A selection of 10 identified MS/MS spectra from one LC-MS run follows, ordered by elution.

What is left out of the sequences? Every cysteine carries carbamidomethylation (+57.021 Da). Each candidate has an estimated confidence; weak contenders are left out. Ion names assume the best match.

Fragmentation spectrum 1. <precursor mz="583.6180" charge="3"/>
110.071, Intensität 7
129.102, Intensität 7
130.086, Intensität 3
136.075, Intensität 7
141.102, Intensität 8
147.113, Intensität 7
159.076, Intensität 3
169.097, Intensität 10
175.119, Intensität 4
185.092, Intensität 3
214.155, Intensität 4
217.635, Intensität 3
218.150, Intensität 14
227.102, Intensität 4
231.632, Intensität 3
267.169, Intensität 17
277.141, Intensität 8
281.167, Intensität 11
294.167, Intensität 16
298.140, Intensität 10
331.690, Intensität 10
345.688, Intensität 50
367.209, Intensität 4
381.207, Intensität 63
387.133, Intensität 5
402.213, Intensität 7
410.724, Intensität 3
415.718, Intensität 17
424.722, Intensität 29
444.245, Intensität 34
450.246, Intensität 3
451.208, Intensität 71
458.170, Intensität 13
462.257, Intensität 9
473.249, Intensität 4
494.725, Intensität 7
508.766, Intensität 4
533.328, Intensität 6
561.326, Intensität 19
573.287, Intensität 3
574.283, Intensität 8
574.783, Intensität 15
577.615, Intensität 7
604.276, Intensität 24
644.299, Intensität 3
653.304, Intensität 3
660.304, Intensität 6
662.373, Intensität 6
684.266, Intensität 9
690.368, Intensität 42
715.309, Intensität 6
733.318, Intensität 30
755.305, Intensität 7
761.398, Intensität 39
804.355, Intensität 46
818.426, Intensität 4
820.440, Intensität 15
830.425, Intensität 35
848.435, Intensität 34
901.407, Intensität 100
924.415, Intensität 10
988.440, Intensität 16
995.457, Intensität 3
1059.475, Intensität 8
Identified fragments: 147.113 (y1), 218.150 (y2), 444.245 (y4), 604.276 (y5), 733.318 (y6), 804.355 (y7), 901.407 (y8), 451.208 (y8^2+), 988.440 (y9), 494.725 (y9^2+), 1059.475 (y10), 644.299 (y12^2+), 294.167 (b2), 462.257 (b4), 231.632 (b4^2+), 561.326 (b5), 281.167 (b5^2+), 690.368 (b6), 345.688 (b6^2+), 761.398 (b7), 381.207 (b7^2+), 848.435 (b8), 424.722 (b8^2+), 473.249 (b9^2+), 508.766 (b10^2+), 573.287 (b11^2+), 653.304 (b12^2+), 129.102 (y1-18), 130.086 (y1-17), 715.309 (y6-18), 277.141 (b2-17), 830.425 (b8-18), 415.718 (b8-18^2+), 533.328 (a5), 662.373 (a6), 820.440 (a8), 577.615 (precursor-18^3+), 141.102 (PA-28 internal), 159.076 (AS internal), 169.097 (PA internal), 185.092 (SP internal), 227.102 (PE internal), 298.140 (PAE internal), 387.133 (ECP internal), 458.170 (PAEC internal), 684.266 (PAECPE internal), 110.071 (immonium H)
Peptide: HRPAVEASPAECPEAK (secure)
Modifications: only the fixed ones
Theoretical neutral mass: 1747.8312 Da
Mass error: +0.6 ppm
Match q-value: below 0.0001
Source protein: GPI transamidase subunit PIG-U protein (TGME49_275568, S8GAP4)
Observed mass: 1747.832 Da

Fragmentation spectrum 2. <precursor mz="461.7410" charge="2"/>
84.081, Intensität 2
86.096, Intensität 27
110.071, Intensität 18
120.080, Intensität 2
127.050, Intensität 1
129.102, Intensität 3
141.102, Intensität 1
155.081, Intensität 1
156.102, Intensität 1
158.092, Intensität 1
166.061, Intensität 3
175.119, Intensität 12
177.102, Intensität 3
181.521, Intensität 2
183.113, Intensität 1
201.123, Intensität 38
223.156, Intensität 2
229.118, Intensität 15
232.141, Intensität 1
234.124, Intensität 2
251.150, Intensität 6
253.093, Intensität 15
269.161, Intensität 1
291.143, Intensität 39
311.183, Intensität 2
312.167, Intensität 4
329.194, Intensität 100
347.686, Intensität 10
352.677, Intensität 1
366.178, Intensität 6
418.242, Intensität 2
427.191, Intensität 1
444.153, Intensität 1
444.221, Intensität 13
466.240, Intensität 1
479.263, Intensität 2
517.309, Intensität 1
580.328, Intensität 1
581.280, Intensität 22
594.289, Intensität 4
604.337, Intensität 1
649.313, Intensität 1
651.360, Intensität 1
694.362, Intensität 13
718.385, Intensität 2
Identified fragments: 175.119 (y1), 232.141 (y2), 329.194 (y3), 444.221 (y4), 581.280 (y5), 291.143 (y5^2+), 694.362 (y6), 347.686 (y6^2+), 229.118 (b2), 479.263 (b4), 594.289 (b5), 158.092 (y1-17), 311.183 (y3-18), 312.167 (y3-17), 427.191 (y4-17), 201.123 (a2), 155.081 (PG internal), 223.156 (LH-28 internal), 251.150 (LH internal), 253.093 (HD internal), 366.178 (LHD internal), 86.096 (immonium L/I), 110.071 (immonium H)
Peptide: DILHDPGR (secure)
Modifications: none
Theoretical neutral mass: 921.4668 Da
Mass error: +0.7 ppm
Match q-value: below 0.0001
Source protein: Ribosomal protein RPL8 (RPL8, A0A125YV57)
Observed mass: 921.467 Da

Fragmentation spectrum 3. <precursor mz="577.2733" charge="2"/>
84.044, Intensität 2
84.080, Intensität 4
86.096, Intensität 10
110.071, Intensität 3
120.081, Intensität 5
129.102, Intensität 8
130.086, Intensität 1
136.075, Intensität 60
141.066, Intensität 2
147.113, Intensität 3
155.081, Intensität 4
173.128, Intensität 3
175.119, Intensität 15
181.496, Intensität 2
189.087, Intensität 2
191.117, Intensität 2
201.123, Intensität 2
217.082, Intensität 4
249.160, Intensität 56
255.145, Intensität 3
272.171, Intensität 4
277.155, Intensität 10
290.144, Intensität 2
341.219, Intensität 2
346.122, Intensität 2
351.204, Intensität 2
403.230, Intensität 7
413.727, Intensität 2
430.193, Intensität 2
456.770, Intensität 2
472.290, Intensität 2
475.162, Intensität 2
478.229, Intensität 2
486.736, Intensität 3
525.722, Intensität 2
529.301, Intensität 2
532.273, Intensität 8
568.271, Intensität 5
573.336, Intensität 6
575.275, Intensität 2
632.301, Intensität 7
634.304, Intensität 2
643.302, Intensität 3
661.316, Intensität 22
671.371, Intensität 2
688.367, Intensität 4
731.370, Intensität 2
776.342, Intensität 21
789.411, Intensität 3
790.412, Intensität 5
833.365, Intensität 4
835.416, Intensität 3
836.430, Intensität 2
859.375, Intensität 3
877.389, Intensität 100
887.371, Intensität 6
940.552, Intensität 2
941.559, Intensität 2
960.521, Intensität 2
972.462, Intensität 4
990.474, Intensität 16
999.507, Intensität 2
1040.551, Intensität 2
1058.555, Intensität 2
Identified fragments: 175.119 (y1), 290.144 (y2), 403.230 (y3), 532.273 (y4), 661.316 (y5), 776.342 (y6), 877.389 (y7), 990.474 (y8), 277.155 (b2), 643.302 (y5-18), 859.375 (y7-18), 430.193 (y7-18^2+), 972.462 (y8-18), 486.736 (y8-18^2+), 249.160 (a2), 568.271 (precursor-18^2+), 189.087 (TD-28 internal), 217.082 (TD internal), 346.122 (TDE internal), 84.044 (immonium E-18), 86.096 (immonium L/I), 136.075 (immonium Y)
Peptide: YLTDEELDR (secure)
Modifications: none
Theoretical neutral mass: 1152.5299 Da
Mass error: +1.9 ppm
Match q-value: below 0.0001
Source protein: U2 small nuclear ribonucleoprotein family protein, putative (TGME49_205010, S8F8W2)
Observed mass: 1152.532 Da

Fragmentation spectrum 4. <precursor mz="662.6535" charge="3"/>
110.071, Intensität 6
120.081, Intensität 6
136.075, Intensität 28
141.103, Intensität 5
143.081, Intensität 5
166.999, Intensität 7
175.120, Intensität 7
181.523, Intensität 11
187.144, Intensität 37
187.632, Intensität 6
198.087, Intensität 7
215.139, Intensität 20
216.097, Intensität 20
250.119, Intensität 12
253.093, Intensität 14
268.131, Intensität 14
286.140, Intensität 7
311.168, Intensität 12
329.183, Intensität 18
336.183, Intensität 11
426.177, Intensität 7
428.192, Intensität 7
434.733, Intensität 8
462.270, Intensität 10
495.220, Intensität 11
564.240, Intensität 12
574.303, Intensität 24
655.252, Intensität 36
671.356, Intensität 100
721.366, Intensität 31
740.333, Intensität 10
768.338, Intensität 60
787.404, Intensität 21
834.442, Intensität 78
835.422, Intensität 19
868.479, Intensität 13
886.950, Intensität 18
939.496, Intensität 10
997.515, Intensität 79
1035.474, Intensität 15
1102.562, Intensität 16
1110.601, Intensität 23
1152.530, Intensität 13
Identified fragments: 574.303 (y5), 671.356 (y6), 336.183 (y6^2+), 253.093 (b2), 495.220 (b4), 655.252 (b5), 768.338 (b6), 1152.530 (b10), 268.131 (PST-18 internal), 286.140 (PST internal), 110.071 (immonium H), 136.075 (immonium Y)
Peptide: HDEICIPSTVYPPACVK (probable)
Modifications: only the fixed ones
Theoretical neutral mass: 1984.9387 Da
Mass error: +0.0 ppm
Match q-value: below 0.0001
Source protein: Microneme protein, putative (TGME49_208730, S8GKM2)
Observed mass: 1984.939 Da

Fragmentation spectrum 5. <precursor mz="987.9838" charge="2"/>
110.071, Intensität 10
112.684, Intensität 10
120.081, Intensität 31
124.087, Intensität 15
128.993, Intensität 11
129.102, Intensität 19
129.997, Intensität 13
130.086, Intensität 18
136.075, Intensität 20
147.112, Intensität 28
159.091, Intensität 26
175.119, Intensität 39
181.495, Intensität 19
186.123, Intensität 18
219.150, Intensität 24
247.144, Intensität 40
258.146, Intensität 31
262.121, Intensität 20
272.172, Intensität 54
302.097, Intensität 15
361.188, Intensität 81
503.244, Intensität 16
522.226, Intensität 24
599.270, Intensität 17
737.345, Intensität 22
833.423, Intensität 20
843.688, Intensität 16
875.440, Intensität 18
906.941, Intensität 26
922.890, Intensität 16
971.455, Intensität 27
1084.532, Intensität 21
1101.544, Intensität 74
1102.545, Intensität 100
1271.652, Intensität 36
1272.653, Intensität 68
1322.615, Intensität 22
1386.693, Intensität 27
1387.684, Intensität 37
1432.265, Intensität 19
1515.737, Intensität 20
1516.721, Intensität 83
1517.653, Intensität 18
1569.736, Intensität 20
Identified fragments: 175.119 (y1), 272.172 (y2), 833.423 (y7), 1101.544 (y10), 1271.652 (y12), 247.144 (b2), 361.188 (b3), 971.455 (b9-17), 219.150 (a2), 302.097 (EDG internal), 120.081 (immonium F), 136.075 (immonium Y), 1102.545 (y10 13C)
Peptide: VFNVEDGLNPGGNVQYPR (secure)
Modifications: none
Theoretical neutral mass: 1973.9595 Da
Mass error: -3.3 ppm
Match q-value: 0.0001
Source protein: Histidine acid phosphatase superfamily protein (TGME49_308950, A0A125YWE2)
Observed mass: 1973.953 Da

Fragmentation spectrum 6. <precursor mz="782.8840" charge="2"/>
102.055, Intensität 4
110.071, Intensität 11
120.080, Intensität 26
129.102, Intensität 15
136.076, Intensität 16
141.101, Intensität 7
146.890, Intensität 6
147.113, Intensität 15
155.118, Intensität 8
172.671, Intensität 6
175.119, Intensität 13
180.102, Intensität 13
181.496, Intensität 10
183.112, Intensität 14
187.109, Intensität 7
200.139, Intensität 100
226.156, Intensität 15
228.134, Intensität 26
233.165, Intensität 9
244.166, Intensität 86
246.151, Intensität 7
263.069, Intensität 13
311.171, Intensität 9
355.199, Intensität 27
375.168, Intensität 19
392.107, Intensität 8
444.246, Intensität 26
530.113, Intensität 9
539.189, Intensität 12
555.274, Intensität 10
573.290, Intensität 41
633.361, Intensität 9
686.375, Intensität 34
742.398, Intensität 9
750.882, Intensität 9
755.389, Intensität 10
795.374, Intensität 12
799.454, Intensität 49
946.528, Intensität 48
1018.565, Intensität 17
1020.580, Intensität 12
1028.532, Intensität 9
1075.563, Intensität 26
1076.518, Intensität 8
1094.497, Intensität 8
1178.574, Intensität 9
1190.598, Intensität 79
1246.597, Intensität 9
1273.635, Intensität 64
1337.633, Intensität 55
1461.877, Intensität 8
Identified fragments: 147.113 (y1), 244.166 (y2), 444.246 (y4), 573.290 (y5), 686.375 (y6), 799.454 (y7), 946.528 (y8), 1075.563 (y9), 1190.598 (y10), 1337.633 (y11), 228.134 (b2), 375.168 (b3), 129.102 (y1-18), 226.156 (y2-18), 355.199 (y3-18), 555.274 (y5-18), 1273.635 (y11-64), 311.171 (b3-64), 200.139 (a2), 750.882 (precursor-64^2+), 263.069 (M(+15.99)D internal), 102.055 (immonium E), 120.080 (immonium F)
Peptide: NIM(+15.99)DEFLIEAEPK (secure)
Modifications: oxidation on M3
Theoretical neutral mass: 1563.7491 Da
Mass error: +2.8 ppm
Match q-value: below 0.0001
Source protein: Formin FRM1 (FRM1, S8F5G6)
Observed mass: 1563.753 Da

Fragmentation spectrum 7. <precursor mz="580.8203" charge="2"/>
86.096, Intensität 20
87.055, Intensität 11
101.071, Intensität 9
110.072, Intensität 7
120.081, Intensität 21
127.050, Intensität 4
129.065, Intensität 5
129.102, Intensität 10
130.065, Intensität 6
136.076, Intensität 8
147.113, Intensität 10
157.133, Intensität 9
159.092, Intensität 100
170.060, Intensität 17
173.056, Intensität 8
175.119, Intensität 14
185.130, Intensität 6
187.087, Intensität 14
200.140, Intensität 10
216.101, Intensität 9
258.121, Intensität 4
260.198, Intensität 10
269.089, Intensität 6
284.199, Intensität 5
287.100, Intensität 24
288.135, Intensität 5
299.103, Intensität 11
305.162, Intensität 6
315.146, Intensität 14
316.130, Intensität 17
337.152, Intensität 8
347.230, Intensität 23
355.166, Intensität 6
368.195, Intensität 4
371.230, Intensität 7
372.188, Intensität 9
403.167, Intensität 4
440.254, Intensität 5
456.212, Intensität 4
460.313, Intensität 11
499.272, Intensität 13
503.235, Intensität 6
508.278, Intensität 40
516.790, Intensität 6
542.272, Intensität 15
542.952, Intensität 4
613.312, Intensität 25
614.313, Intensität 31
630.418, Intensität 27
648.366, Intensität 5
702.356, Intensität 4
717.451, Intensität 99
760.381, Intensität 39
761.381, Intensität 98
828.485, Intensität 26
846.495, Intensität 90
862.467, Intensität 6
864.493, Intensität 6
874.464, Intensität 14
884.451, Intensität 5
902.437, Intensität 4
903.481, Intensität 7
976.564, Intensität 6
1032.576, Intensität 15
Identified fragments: 147.113 (y1), 260.198 (y2), 347.230 (y3), 460.313 (y4), 630.418 (y6), 717.451 (y7), 846.495 (y8), 1032.576 (y9), 516.790 (y9^2+), 129.065 (b2), 315.146 (b3), 129.102 (y1-18), 828.485 (y8-18), 508.278 (y9-17^2+), 101.071 (a2), 284.199 (GLL internal), 288.135 (WE-28 internal), 316.130 (WE internal), 371.230 (SGLL internal), 86.096 (immonium L/I), 159.092 (immonium W)
Peptide: GAWESGLLSLK (secure)
Modifications: none
Theoretical neutral mass: 1159.6237 Da
Mass error: +2.0 ppm
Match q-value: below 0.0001
Source protein: Transmembrane protein (TGME49_239610, A0A125YFL5)
Observed mass: 1159.626 Da
Looks chimeric with: GDNIFAGYFR [z=2] - 173.056 (b2), 175.119 (y1), 287.100 (b3), 542.272 (y4), 613.312 (y5), 760.381 (y6)

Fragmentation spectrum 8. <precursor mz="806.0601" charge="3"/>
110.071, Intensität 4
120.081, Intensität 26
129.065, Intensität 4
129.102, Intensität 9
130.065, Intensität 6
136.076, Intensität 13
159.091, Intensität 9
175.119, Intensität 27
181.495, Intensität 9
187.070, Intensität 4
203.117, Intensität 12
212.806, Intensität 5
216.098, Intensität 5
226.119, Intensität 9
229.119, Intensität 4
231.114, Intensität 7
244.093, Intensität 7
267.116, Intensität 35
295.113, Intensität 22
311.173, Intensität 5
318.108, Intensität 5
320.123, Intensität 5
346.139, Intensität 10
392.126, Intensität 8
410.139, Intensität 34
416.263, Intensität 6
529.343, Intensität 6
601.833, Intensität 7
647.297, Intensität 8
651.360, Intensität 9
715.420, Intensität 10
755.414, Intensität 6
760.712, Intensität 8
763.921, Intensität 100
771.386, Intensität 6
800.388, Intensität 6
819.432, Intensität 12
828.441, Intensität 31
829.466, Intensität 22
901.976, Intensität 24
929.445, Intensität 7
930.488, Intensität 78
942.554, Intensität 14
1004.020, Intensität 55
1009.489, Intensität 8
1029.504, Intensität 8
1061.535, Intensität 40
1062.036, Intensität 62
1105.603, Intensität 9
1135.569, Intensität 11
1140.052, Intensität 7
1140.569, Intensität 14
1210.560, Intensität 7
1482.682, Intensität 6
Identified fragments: 175.119 (y1), 601.833 (y11^2+), 651.360 (y12^2+), 763.921 (y14^2+), 828.441 (y15^2+), 901.976 (y16^2+), 930.488 (y17^2+), 1004.020 (y18^2+), 1061.535 (y19^2+), 295.113 (b2), 410.139 (b3), 755.414 (y14-17^2+), 819.432 (y15-18^2+), 231.114 (b2-64), 346.139 (b3-64), 392.126 (b3-18), 267.116 (a2), 800.388 (precursor-17^3+), 226.119 (PQ internal), 320.123 (DFG internal), 120.081 (immonium F), 1062.036 (y19^2+ 13C)
Peptide: M(+15.99)FDFGFEPQVTSIIASSRPDR (probable)
Modifications: oxidation on M1
Theoretical neutral mass: 2415.1529 Da
Mass error: +2.3 ppm
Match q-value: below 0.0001
Source protein: RNA helicase (TGME49_221660, S8GJH3)
Observed mass: 2415.158 Da

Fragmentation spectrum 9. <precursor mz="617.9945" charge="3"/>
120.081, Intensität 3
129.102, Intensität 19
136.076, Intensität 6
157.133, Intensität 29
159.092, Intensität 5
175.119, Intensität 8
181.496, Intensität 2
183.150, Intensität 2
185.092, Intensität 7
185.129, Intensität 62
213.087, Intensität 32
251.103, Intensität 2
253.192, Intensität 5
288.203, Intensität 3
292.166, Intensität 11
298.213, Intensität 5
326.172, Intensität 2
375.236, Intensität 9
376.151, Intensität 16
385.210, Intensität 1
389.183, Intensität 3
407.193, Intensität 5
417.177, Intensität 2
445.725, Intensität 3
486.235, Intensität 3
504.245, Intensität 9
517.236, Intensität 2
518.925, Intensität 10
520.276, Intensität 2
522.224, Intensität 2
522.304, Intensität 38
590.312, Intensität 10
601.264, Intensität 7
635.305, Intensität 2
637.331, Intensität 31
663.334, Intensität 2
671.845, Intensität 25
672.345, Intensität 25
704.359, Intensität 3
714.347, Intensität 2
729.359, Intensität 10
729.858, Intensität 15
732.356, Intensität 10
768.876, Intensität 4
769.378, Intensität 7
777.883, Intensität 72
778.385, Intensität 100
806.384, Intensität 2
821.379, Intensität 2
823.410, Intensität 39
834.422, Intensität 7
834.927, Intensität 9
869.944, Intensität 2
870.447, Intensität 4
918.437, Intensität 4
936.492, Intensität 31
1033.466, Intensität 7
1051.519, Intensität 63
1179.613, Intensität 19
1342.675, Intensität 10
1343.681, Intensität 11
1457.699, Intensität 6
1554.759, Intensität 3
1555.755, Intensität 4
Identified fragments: 175.119 (y1), 288.203 (y2), 375.236 (y3), 522.304 (y4), 637.331 (y5), 823.410 (y6), 936.492 (y7), 1051.519 (y8), 1179.613 (y9), 590.312 (y9^2+), 1342.675 (y10), 671.845 (y10^2+), 1457.699 (y11), 729.359 (y11^2+), 1554.759 (y12), 777.883 (y12^2+), 518.925 (y12^3+), 834.422 (y13^2+), 869.944 (y14^2+), 185.129 (b2), 298.213 (b3), 806.384 (y6-17), 663.334 (y10-17^2+), 768.876 (y12-18^2+), 769.378 (y12-17^2+), 157.133 (a2), 185.092 (PD-28 internal), 213.087 (PD internal), 292.166 (YK internal), 326.172 (IPD internal), 376.151 (PDY internal), 407.193 (DYK internal), 504.245 (PDYK internal), 520.276 (YKDL internal), 522.224 (DYKD internal), 732.356 (PDYKDL internal), 120.081 (immonium F), 136.076 (immonium Y), 159.092 (immonium W), 672.345 (y10^2+ 13C), 729.858 (y11^2+ 13C), 778.385 (y12^2+ 13C), 834.927 (y13^2+ 13C), 870.447 (y14^2+ 13C), 1343.681 (y10 13C), 1555.755 (y12 13C)
Peptide: IAIPDYKDLWDFSLR (secure)
Modifications: none
Theoretical neutral mass: 1850.9567 Da
Mass error: +2.7 ppm
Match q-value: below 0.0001
Source protein: Rhoptry neck protein RON5 (RON5, S8ERS3)
Observed mass: 1850.962 Da

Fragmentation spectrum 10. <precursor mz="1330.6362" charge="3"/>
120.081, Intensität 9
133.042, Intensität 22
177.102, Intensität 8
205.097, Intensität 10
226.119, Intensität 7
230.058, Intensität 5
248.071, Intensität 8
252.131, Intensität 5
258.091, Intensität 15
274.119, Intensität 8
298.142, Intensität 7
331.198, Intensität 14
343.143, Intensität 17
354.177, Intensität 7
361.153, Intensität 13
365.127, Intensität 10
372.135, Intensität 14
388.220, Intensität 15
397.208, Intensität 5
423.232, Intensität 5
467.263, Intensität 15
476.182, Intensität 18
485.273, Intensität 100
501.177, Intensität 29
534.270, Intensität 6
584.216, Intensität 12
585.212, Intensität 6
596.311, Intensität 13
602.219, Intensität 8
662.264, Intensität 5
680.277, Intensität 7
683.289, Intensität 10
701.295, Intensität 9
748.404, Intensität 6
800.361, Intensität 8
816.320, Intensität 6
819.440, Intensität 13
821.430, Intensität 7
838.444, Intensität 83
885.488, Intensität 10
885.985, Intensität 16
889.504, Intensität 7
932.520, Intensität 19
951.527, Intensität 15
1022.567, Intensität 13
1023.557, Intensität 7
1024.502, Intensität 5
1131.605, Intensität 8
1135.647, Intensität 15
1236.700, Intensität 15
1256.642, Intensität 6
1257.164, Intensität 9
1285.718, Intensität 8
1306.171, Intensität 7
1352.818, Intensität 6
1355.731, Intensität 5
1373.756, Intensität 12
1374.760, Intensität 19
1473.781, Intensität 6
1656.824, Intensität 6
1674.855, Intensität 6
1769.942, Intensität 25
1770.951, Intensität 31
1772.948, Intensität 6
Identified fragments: 331.198 (y3), 388.220 (y4), 485.273 (y5), 838.444 (y8), 951.527 (y9), 1022.567 (y10), 1135.647 (y11), 1236.700 (y12), 1373.756 (y13), 1769.942 (y17), 885.488 (y17^2+), 205.097 (b2), 365.127 (b3), 680.277 (b6), 467.263 (y5-18), 596.311 (y6-17), 1355.731 (y13-18), 662.264 (b6-18), 177.102 (a2), 226.119 (PQ internal), 230.058 (CS-18 internal), 248.071 (CS internal), 258.091 (PC internal), 298.142 (PEA internal), 343.143 (CSL-18 internal), 354.177 (PQQ internal), 361.153 (CSL internal), 372.135 (PCN internal), 397.208 (PEAV internal), 423.232 (HTLA internal), 476.182 (CSLD internal), 501.177 (PCNE internal), 534.270 (PEAVH internal), 701.295 (PCNETV internal), 120.081 (immonium F), 133.042 (immonium C(cam)), 885.985 (y17^2+ 13C), 1374.760 (y13 13C), 1770.951 (y17 13C)
Peptide: GFCSLDPCNETVVSYGSFSIPEAVHTLALPQQPGPSK (probable)
Modifications: only the fixed ones
Theoretical neutral mass: 3988.8975 Da
Mass error: -2.7 ppm
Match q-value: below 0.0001
Source protein: S15 sporozoite-expressed protein (TGME49_202390, S8F9B5)
Observed mass: 3988.887 Da

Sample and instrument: The sample material stems from Toxoplasma gondii ME49. Recorded for this sample: strain: ME49; extract: in-gel tryptic digest. The protease used was trypsin. Recorded on Orbitrap Eclipse.